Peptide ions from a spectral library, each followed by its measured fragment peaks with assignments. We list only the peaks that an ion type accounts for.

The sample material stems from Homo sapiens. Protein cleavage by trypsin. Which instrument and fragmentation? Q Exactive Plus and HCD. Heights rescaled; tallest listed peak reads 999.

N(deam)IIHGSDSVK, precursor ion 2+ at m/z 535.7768
110.071 999 immonium H
129.102 710 y1-H2O
130.086 478 y1-NH3
147.113 642 y1
201.123 618 a2
229.118 333 b2
333.212 156 y3
365.180 620 y7^2
397.145 135 HGSD internal
421.722 178 y8^2
479.262 108 b4
592.294 594 y6
729.352 524 y7
738.341 89 b7
807.366 114 b8-H2O
808.353 137 b8-NH3
825.373 99 b8
842.439 140 y8
Reliability: 95%

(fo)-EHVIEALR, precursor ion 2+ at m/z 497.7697
102.055 44 immonium E
110.071 515 immonium H
112.087 26 immonium R-NH3
158.092 55 y1-NH3
175.119 278 y1
185.128 20 AL internal
201.087 39 EA internal
209.139 38 HV-CO internal
213.159 24 VI internal
237.135 37 HV internal
267.108 211 a2
271.176 54 y2-NH3
277.093 319 b2-H2O
288.202 29 y2
295.103 999 b2
314.170 52 IEA internal
342.212 62 y3-NH3
359.239 194 y3
366.176 69 a3
376.156 58 b3-H2O
394.172 211 b3
413.241 31 VIEA internal
419.250 45 y7^2
471.256 23 y4-NH3
488.282 255 y4
488.764 161 parent-H2O^2
507.255 31 b4
584.342 20 y5-NH3
601.366 842 y5
636.297 23 b5
700.434 629 y6
Reliability: 90%